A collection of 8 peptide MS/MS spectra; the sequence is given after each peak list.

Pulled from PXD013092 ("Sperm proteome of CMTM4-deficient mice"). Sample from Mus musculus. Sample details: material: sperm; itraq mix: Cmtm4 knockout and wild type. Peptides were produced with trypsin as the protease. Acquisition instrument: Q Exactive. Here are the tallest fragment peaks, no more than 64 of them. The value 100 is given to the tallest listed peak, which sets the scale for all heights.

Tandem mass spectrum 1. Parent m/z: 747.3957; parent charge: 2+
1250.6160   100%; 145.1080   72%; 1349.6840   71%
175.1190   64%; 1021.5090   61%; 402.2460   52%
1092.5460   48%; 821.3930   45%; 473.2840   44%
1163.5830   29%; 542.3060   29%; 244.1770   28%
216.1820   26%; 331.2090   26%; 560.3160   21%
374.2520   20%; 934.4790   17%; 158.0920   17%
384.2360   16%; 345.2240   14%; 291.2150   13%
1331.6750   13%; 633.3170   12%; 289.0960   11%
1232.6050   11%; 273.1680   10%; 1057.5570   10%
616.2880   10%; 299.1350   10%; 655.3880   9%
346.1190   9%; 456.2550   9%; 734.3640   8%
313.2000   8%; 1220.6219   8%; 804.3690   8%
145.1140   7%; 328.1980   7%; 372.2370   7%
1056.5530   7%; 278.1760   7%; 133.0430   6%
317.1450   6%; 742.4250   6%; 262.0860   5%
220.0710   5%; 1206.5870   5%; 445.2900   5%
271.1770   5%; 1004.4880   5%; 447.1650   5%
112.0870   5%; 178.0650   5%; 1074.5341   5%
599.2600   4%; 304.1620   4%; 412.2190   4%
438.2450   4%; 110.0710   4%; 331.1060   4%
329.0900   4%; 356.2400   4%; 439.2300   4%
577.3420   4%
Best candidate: [iTRAQ4plex]-VSAASISTC[Carbamidomethyl]QGLR
Match probability: 99%
Assignments:
1250.6160   100% <y12>; 145.1080   72% <intact tag>; 1349.6840   71% <unknown>
175.1190   64% <y1>; 1021.5090   61% <b9>; 402.2460   52% <b3>
1092.5460   48% <y10>; 821.3930   45% <y7>; 473.2840   44% <b4>
1163.5830   29% <y11>; 542.3060   29% <b5-H2O>; 244.1770   28% <b1>
216.1820   26% <a1>; 331.2090   26% <b2>; 560.3160   21% <b5>
374.2520   20% <a3>; 934.4790   17% <y8>; 158.0920   17% <y1-NH3>
384.2360   16% <b3-H2O>; 345.2240   14% <y3>; 291.2150   13% <unknown>
1331.6750   13% <unknown>; 633.3170   12% <y5>; 289.0960   11% <int C[Carbamidomethyl]Q>
1232.6050   11% <y12-H2O>; 273.1680   10% <unknown>; 1057.5570   10% <unknown>
616.2880   10% <y5-NH3>; 299.1350   10% <unknown>; 655.3880   9% <b6-H2O>
346.1190   9% <int C[Carbamidomethyl]QG>; 456.2550   9% <y4-NH3>; 734.3640   8% <y6>
313.2000   8% <b2-H2O>; 1220.6219   8% <unknown>; 804.3690   8% <y7-NH3>
145.1140   7% <unknown>; 328.1980   7% <y3-NH3>; 372.2370   7% <unknown>
1056.5530   7% <unknown>; 278.1760   7% <unknown>; 133.0430   6% <Imm-C(cam)>
317.1450   6% <int SAAS>; 742.4250   6% <b7-H2O>; 262.0860   5% <int TC[Carbamidomethyl]>
220.0710   5% <unknown>; 1206.5870   5% <b11>; 445.2900   5% <a4>
271.1770   5% <y2-NH3>; 1004.4880   5% <y9-NH3>; 447.1650   5% <int TC[Carbamidomethyl]QG>
112.0870   5% <Imm-R-NH3>; 178.0650   5% <unknown>; 1074.5341   5% <y10-H2O>
599.2600   4% <unknown>; 304.1620   4% <unknown>; 412.2190   4% <unknown>
438.2450   4% <unknown>; 110.0710   4% <unknown>; 331.1060   4% <unknown>
329.0900   4% <unknown>; 356.2400   4% <unknown>; 439.2300   4% <unknown>
577.3420   4% <unknown>

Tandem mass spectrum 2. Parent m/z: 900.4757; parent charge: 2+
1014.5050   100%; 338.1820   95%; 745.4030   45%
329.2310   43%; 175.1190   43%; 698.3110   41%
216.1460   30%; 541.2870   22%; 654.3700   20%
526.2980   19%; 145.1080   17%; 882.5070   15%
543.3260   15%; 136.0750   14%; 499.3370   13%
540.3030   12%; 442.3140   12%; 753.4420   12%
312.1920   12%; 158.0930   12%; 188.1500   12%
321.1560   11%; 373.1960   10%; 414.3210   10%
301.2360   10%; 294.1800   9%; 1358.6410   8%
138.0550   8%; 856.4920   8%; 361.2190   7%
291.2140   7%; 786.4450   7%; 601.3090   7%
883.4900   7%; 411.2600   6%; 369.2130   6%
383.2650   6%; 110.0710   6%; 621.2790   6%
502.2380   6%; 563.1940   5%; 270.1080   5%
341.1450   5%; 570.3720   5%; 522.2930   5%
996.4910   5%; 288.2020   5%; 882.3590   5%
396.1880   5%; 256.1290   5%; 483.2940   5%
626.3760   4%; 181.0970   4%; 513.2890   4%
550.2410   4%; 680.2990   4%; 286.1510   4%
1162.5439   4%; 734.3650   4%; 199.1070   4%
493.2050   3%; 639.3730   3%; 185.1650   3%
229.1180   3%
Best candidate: [iTRAQ4plex]-ALIGATDPGDAMPGTIR
Match probability: 99%
Assignments:
1014.5050   100% <y10>; 338.1820   95% <unknown>; 745.4030   45% <y7>
329.2310   43% <b2>; 175.1190   43% <y1>; 698.3110   41% <unknown>
216.1460   30% <b1>; 541.2870   22% <unknown>; 654.3700   20% <unknown>
526.2980   19% <y5-NH3>; 145.1080   17% <intact tag>; 882.5070   15% <unknown>
543.3260   15% <y5>; 136.0750   14% <unknown>; 499.3370   13% <b4>
540.3030   12% <unknown>; 442.3140   12% <b3>; 753.4420   12% <unknown>
312.1920   12% <unknown>; 158.0930   12% <y1-NH3>; 188.1500   12% <a1>
321.1560   11% <unknown>; 373.1960   10% <unknown>; 414.3210   10% <a3>
301.2360   10% <a2>; 294.1800   9% <unknown>; 1358.6410   8% <y14>
138.0550   8% <unknown>; 856.4920   8% <unknown>; 361.2190   7% <unknown>
291.2140   7% <unknown>; 786.4450   7% <b7>; 601.3090   7% <unknown>
883.4900   7% <unknown>; 411.2600   6% <unknown>; 369.2130   6% <int PGTI>
383.2650   6% <unknown>; 110.0710   6% <unknown>; 621.2790   6% <unknown>
502.2380   6% <unknown>; 563.1940   5% <unknown>; 270.1080   5% <int DPG>
341.1450   5% <int PGDA>; 570.3720   5% <b5>; 522.2930   5% <unknown>
996.4910   5% <y10-H2O>; 288.2020   5% <y2>; 882.3590   5% <unknown>
396.1880   5% <unknown>; 256.1290   5% <int PGT>; 483.2940   5% <unknown>
626.3760   4% <unknown>; 181.0970   4% <unknown>; 513.2890   4% <unknown>
550.2410   4% <unknown>; 680.2990   4% <unknown>; 286.1510   4% <unknown>
1162.5439   4% <unknown>; 734.3650   4% <unknown>; 199.1070   4% <unknown>
493.2050   3% <unknown>; 639.3730   3% <unknown>; 185.1650   3% <unknown>
229.1180   3% <unknown>

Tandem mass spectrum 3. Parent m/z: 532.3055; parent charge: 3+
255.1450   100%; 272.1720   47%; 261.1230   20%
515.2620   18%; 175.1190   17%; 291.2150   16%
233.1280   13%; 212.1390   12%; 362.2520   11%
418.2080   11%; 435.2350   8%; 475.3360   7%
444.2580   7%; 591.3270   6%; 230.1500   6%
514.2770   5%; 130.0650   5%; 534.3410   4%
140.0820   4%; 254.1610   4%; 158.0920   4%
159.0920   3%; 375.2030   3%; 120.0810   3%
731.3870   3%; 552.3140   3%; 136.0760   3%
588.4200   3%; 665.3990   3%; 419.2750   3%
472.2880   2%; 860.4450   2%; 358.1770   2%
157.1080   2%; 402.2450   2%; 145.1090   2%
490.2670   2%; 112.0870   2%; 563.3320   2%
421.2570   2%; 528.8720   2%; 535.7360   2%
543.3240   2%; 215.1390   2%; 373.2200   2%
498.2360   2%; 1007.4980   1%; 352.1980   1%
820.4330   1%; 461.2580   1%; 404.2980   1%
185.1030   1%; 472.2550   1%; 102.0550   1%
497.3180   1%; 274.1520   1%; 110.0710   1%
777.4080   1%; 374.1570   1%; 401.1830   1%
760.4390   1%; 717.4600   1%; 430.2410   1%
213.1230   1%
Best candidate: [iTRAQ4plex]-EVAFWTELLAK[iTRAQ4plex]
Match probability: 99%
Assignments:
255.1450   100% <unknown>; 272.1720   47% <unknown>; 261.1230   20% <unknown>
515.2620   18% <unknown>; 175.1190   17% <unknown>; 291.2150   16% <y1>
233.1280   13% <unknown>; 212.1390   12% <unknown>; 362.2520   11% <y2>
418.2080   11% <unknown>; 435.2350   8% <unknown>; 475.3360   7% <y3>
444.2580   7% <b3>; 591.3270   6% <b4>; 230.1500   6% <unknown>
514.2770   5% <unknown>; 130.0650   5% <unknown>; 534.3410   4% <unknown>
140.0820   4% <unknown>; 254.1610   4% <unknown>; 158.0920   4% <unknown>
159.0920   3% <Imm-W>; 375.2030   3% <unknown>; 120.0810   3% <Imm-F>
731.3870   3% <unknown>; 552.3140   3% <unknown>; 136.0760   3% <unknown>
588.4200   3% <y4>; 665.3990   3% <unknown>; 419.2750   3% <unknown>
472.2880   2% <unknown>; 860.4450   2% <b6-H2O>; 358.1770   2% <unknown>
157.1080   2% <unknown>; 402.2450   2% <unknown>; 145.1090   2% <intact tag>
490.2670   2% <unknown>; 112.0870   2% <unknown>; 563.3320   2% <a4>
421.2570   2% <unknown>; 528.8720   2% <unknown>; 535.7360   2% <unknown>
543.3240   2% <unknown>; 215.1390   2% <unknown>; 373.2200   2% <b2>
498.2360   2% <unknown>; 1007.4980   1% <b7>; 352.1980   1% <unknown>
820.4330   1% <unknown>; 461.2580   1% <unknown>; 404.2980   1% <unknown>
185.1030   1% <unknown>; 472.2550   1% <unknown>; 102.0550   1% <Imm-E>
497.3180   1% <unknown>; 274.1520   1% <b1>; 110.0710   1% <unknown>
777.4080   1% <b5>; 374.1570   1% <unknown>; 401.1830   1% <unknown>
760.4390   1% <unknown>; 717.4600   1% <y5>; 430.2410   1% <unknown>
213.1230   1% <unknown>

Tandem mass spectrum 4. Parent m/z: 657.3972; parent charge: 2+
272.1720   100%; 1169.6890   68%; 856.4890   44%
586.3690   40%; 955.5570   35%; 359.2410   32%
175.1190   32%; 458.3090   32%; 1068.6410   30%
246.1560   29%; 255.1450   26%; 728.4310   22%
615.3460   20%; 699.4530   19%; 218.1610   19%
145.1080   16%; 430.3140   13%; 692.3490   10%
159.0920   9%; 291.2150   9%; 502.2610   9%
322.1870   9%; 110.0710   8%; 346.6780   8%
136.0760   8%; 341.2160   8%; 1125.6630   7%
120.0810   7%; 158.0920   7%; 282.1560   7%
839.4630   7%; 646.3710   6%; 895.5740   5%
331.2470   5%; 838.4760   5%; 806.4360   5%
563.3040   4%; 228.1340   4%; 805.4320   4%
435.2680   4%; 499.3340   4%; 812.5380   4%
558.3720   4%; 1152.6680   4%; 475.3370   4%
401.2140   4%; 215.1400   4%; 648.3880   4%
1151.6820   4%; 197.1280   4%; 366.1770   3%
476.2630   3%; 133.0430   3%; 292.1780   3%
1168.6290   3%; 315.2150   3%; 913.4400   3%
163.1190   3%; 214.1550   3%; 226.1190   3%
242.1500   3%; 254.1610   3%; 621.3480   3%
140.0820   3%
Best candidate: [iTRAQ4plex]-TLVQILTEPR
Match probability: 99%
Assignments:
272.1720   100% <y2>; 1169.6890   68% <unknown>; 856.4890   44% <y7>
586.3690   40% <b4>; 955.5570   35% <y8>; 359.2410   32% <b2>
175.1190   32% <y1>; 458.3090   32% <b3>; 1068.6410   30% <y9>
246.1560   29% <b1>; 255.1450   26% <y2-NH3>; 728.4310   22% <y6>
615.3460   20% <y5>; 699.4530   19% <b5>; 218.1610   19% <a1>
145.1080   16% <intact tag>; 430.3140   13% <a3>; 692.3490   10% <unknown>
159.0920   9% <unknown>; 291.2150   9% <unknown>; 502.2610   9% <y4>
322.1870   9% <unknown>; 110.0710   8% <unknown>; 346.6780   8% <unknown>
136.0760   8% <unknown>; 341.2160   8% <int LVQ>; 1125.6630   7% <unknown>
120.0810   7% <unknown>; 158.0920   7% <y1-NH3>; 282.1560   7% <unknown>
839.4630   7% <y7-NH3>; 646.3710   6% <unknown>; 895.5740   5% <b7-H2O>
331.2470   5% <a2>; 838.4760   5% <y7-H2O>; 806.4360   5% <unknown>
563.3040   4% <unknown>; 228.1340   4% <int VQ>; 805.4320   4% <unknown>
435.2680   4% <unknown>; 499.3340   4% <unknown>; 812.5380   4% <b6>
558.3720   4% <a4>; 1152.6680   4% <unknown>; 475.3370   4% <unknown>
401.2140   4% <y3>; 215.1400   4% <int LT>; 648.3880   4% <parent-H2O^2>
1151.6820   4% <unknown>; 197.1280   4% <int LT-H2O>; 366.1770   3% <unknown>
476.2630   3% <unknown>; 133.0430   3% <unknown>; 292.1780   3% <unknown>
1168.6290   3% <unknown>; 315.2150   3% <unknown>; 913.4400   3% <unknown>
163.1190   3% <unknown>; 214.1550   3% <int QI-CO>; 226.1190   3% <unknown>
242.1500   3% <int QI>; 254.1610   3% <y2-H2O>; 621.3480   3% <unknown>
140.0820   3% <unknown>

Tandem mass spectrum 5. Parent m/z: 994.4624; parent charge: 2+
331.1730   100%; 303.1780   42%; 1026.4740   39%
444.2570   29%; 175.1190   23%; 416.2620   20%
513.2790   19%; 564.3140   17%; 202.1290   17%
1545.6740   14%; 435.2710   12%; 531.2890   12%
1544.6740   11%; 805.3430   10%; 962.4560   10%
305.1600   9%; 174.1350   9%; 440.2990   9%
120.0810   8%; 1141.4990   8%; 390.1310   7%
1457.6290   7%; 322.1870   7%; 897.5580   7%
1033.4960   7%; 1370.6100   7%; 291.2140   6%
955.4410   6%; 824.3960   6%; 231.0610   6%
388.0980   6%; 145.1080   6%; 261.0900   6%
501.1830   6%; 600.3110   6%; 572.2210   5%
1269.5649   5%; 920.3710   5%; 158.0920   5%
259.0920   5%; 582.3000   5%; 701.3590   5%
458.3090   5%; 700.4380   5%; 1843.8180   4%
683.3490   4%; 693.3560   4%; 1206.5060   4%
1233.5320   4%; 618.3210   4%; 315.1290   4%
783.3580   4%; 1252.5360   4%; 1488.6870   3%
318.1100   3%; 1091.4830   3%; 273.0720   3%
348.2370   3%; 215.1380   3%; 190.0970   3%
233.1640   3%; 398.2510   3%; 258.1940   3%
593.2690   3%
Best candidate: [iTRAQ4plex]-GEISSTQDAMMEEIFR
Match probability: 99%
Assignments:
331.1730   100% <b2>; 303.1780   42% <a2>; 1026.4740   39% <y8>
444.2570   29% <b3>; 175.1190   23% <y1>; 416.2620   20% <a3>
513.2790   19% <b4-H2O>; 564.3140   17% <y4>; 202.1290   17% <b1>
1545.6740   14% <y13 isotope>; 435.2710   12% <y3>; 531.2890   12% <b4>
1544.6740   11% <y13>; 805.3430   10% <unknown>; 962.4560   10% <b8>
305.1600   9% <y2-NH3>; 174.1350   9% <a1>; 440.2990   9% <unknown>
120.0810   8% <Imm-F>; 1141.4990   8% <y9>; 390.1310   7% <int MEE>
1457.6290   7% <y12>; 322.1870   7% <y2>; 897.5580   7% <unknown>
1033.4960   7% <b9>; 1370.6100   7% <y11>; 291.2140   6% <unknown>
955.4410   6% <y7>; 824.3960   6% <y6>; 231.0610   6% <unknown>
388.0980   6% <unknown>; 145.1080   6% <intact tag>; 261.0900   6% <int ME>
501.1830   6% <unknown>; 600.3110   6% <b5-H2O>; 572.2210   5% <unknown>
1269.5649   5% <y10>; 920.3710   5% <unknown>; 158.0920   5% <y1-NH3>
259.0920   5% <int EE>; 582.3000   5% <unknown>; 701.3590   5% <b6-H2O>
458.3090   5% <unknown>; 700.4380   5% <unknown>; 1843.8180   4% <unknown>
683.3490   4% <unknown>; 693.3560   4% <y5>; 1206.5060   4% <unknown>
1233.5320   4% <unknown>; 618.3210   4% <b5>; 315.1290   4% <int QDA>
783.3580   4% <unknown>; 1252.5360   4% <y10-NH3>; 1488.6870   3% <unknown>
318.1100   3% <int DAM>; 1091.4830   3% <unknown>; 273.0720   3% <unknown>
348.2370   3% <unknown>; 215.1380   3% <unknown>; 190.0970   3% <unknown>
233.1640   3% <unknown>; 398.2510   3% <unknown>; 258.1940   3% <unknown>
593.2690   3% <unknown>

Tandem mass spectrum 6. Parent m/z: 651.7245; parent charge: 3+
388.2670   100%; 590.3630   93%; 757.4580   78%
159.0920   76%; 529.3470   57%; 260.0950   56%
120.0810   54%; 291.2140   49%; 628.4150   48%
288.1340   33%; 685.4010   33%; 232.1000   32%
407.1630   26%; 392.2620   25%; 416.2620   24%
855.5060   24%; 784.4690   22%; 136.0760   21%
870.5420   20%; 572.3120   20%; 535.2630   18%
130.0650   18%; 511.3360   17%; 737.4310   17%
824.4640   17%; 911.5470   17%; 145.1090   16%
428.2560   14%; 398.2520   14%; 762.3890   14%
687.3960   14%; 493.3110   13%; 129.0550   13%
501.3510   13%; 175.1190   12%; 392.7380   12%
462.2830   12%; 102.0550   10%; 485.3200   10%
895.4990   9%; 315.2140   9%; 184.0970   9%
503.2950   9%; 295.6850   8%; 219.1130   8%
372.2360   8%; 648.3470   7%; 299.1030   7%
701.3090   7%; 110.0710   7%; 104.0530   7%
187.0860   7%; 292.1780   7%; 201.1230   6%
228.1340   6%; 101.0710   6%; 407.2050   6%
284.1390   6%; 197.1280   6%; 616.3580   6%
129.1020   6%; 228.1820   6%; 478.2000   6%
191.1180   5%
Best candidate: [iTRAQ4plex]-INEAIVAVQAIIADPK[iTRAQ4plex]
Match probability: 99%
Assignments:
388.2670   100% <y2>; 590.3630   93% <unknown>; 757.4580   78% <unknown>
159.0920   76% <unknown>; 529.3470   57% <unknown>; 260.0950   56% <unknown>
120.0810   54% <unknown>; 291.2140   49% <y1>; 628.4150   48% <unknown>
288.1340   33% <unknown>; 685.4010   33% <b5>; 232.1000   32% <unknown>
407.1630   26% <unknown>; 392.2620   25% <unknown>; 416.2620   24% <unknown>
855.5060   24% <b7>; 784.4690   22% <b6>; 136.0760   21% <unknown>
870.5420   20% <unknown>; 572.3120   20% <b4>; 535.2630   18% <unknown>
130.0650   18% <unknown>; 511.3360   17% <unknown>; 737.4310   17% <unknown>
824.4640   17% <unknown>; 911.5470   17% <unknown>; 145.1090   16% <intact tag>
428.2560   14% <unknown>; 398.2520   14% <unknown>; 762.3890   14% <unknown>
687.3960   14% <unknown>; 493.3110   13% <unknown>; 129.0550   13% <unknown>
501.3510   13% <unknown>; 175.1190   12% <unknown>; 392.7380   12% <unknown>
462.2830   12% <unknown>; 102.0550   10% <Imm-E>; 485.3200   10% <unknown>
895.4990   9% <unknown>; 315.2140   9% <unknown>; 184.0970   9% <unknown>
503.2950   9% <y3>; 295.6850   8% <unknown>; 219.1130   8% <unknown>
372.2360   8% <b2>; 648.3470   7% <unknown>; 299.1030   7% <unknown>
701.3090   7% <unknown>; 110.0710   7% <unknown>; 104.0530   7% <unknown>
187.0860   7% <unknown>; 292.1780   7% <unknown>; 201.1230   6% <unknown>
228.1340   6% <unknown>; 101.0710   6% <Imm-Q>; 407.2050   6% <unknown>
284.1390   6% <unknown>; 197.1280   6% <unknown>; 616.3580   6% <unknown>
129.1020   6% <unknown>; 228.1820   6% <unknown>; 478.2000   6% <unknown>
191.1180   5% <unknown>

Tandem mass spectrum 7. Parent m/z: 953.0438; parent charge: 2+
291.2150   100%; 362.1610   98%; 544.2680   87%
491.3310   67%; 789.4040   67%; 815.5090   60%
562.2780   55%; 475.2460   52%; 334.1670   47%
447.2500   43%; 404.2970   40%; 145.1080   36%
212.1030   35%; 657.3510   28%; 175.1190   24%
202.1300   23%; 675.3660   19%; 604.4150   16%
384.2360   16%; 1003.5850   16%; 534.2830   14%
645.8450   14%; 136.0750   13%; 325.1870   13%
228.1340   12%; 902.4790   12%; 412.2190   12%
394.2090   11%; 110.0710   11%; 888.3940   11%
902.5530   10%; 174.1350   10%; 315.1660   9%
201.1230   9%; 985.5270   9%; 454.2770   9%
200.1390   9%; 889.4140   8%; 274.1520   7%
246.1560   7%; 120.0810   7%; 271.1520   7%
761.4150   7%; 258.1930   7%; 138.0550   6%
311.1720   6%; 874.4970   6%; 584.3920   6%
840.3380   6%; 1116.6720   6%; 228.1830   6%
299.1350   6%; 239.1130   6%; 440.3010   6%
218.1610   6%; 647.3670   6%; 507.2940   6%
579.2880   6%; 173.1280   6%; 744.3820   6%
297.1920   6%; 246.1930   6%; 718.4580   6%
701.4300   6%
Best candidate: [iTRAQ4plex]-GC[Carbamidomethyl]LSLNLTSPNISLK[iTRAQ4plex]
Match probability: 99%
Assignments:
291.2150   100% <y1>; 362.1610   98% <b2>; 544.2680   87% <b4-H2O>
491.3310   67% <y3>; 789.4040   67% <b6>; 815.5090   60% <y6>
562.2780   55% <b4>; 475.2460   52% <b3>; 334.1670   47% <a2>
447.2500   43% <a3>; 404.2970   40% <y2>; 145.1080   36% <intact tag>
212.1030   35% <int PN>; 657.3510   28% <b5-H2O>; 175.1190   24% <unknown>
202.1300   23% <b1>; 675.3660   19% <b5>; 604.4150   16% <y4>
384.2360   16% <unknown>; 1003.5850   16% <y8>; 534.2830   14% <a4>
645.8450   14% <unknown>; 136.0750   13% <unknown>; 325.1870   13% <int PNI>
228.1340   12% <int LN>; 902.4790   12% <b7>; 412.2190   12% <int SPNI>
394.2090   11% <unknown>; 110.0710   11% <unknown>; 888.3940   11% <unknown>
902.5530   10% <unknown>; 174.1350   10% <a1>; 315.1660   9% <int SLN>
201.1230   9% <int LS>; 985.5270   9% <b8-H2O>; 454.2770   9% <unknown>
200.1390   9% <int LN-CO>; 889.4140   8% <unknown>; 274.1520   7% <unknown>
246.1560   7% <unknown>; 120.0810   7% <unknown>; 271.1520   7% <unknown>
761.4150   7% <unknown>; 258.1930   7% <unknown>; 138.0550   6% <unknown>
311.1720   6% <unknown>; 874.4970   6% <a7>; 584.3920   6% <unknown>
840.3380   6% <unknown>; 1116.6720   6% <y9>; 228.1830   6% <unknown>
299.1350   6% <int SPN>; 239.1130   6% <unknown>; 440.3010   6% <unknown>
218.1610   6% <unknown>; 647.3670   6% <a5>; 507.2940   6% <unknown>
579.2880   6% <unknown>; 173.1280   6% <int LS-CO>; 744.3820   6% <unknown>
297.1920   6% <unknown>; 246.1930   6% <unknown>; 718.4580   6% <y5>
701.4300   6% <y5-NH3>

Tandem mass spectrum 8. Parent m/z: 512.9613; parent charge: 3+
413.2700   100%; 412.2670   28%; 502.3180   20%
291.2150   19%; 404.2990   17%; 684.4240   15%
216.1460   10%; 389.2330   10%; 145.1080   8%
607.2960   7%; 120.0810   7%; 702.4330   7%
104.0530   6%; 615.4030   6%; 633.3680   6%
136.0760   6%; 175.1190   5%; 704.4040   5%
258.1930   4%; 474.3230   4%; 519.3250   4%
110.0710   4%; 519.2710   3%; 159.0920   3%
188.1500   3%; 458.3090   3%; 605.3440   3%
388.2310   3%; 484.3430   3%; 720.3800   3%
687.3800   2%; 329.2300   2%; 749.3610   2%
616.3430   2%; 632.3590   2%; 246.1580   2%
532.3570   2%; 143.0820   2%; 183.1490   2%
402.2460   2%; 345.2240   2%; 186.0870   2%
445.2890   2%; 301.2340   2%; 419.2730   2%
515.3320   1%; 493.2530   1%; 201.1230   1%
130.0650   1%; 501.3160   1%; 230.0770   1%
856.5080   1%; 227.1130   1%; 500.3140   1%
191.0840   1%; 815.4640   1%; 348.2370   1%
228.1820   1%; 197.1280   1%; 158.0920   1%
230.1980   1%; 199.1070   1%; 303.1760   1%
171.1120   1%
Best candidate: [iTRAQ4plex]-LMLISMANDLK[iTRAQ4plex]
Match probability: 99%
Assignments:
413.2700   100% <unknown>; 412.2670   28% <unknown>; 502.3180   20% <b3>
291.2150   19% <y1>; 404.2990   17% <y2>; 684.4240   15% <b5-H2O>
216.1460   10% <unknown>; 389.2330   10% <b2>; 145.1080   8% <intact tag>
607.2960   7% <unknown>; 120.0810   7% <unknown>; 702.4330   7% <b5>
104.0530   6% <Imm-M>; 615.4030   6% <b4>; 633.3680   6% <y4>
136.0760   6% <unknown>; 175.1190   5% <unknown>; 704.4040   5% <y5>
258.1930   4% <b1>; 474.3230   4% <a3>; 519.3250   4% <y3>
110.0710   4% <unknown>; 519.2710   3% <unknown>; 159.0920   3% <unknown>
188.1500   3% <unknown>; 458.3090   3% <unknown>; 605.3440   3% <unknown>
388.2310   3% <unknown>; 484.3430   3% <unknown>; 720.3800   3% <unknown>
687.3800   2% <y5-NH3>; 329.2300   2% <unknown>; 749.3610   2% <unknown>
616.3430   2% <y4-NH3>; 632.3590   2% <unknown>; 246.1580   2% <unknown>
532.3570   2% <unknown>; 143.0820   2% <unknown>; 183.1490   2% <unknown>
402.2460   2% <unknown>; 345.2240   2% <unknown>; 186.0870   2% <unknown>
445.2890   2% <unknown>; 301.2340   2% <unknown>; 419.2730   2% <unknown>
515.3320   1% <unknown>; 493.2530   1% <unknown>; 201.1230   1% <unknown>
130.0650   1% <unknown>; 501.3160   1% <y3-H2O>; 230.0770   1% <unknown>
856.5080   1% <unknown>; 227.1130   1% <unknown>; 500.3140   1% <unknown>
191.0840   1% <unknown>; 815.4640   1% <b6-H2O>; 348.2370   1% <unknown>
228.1820   1% <unknown>; 197.1280   1% <unknown>; 158.0920   1% <unknown>
230.1980   1% <a1>; 199.1070   1% <unknown>; 303.1760   1% <unknown>
171.1120   1% <unknown>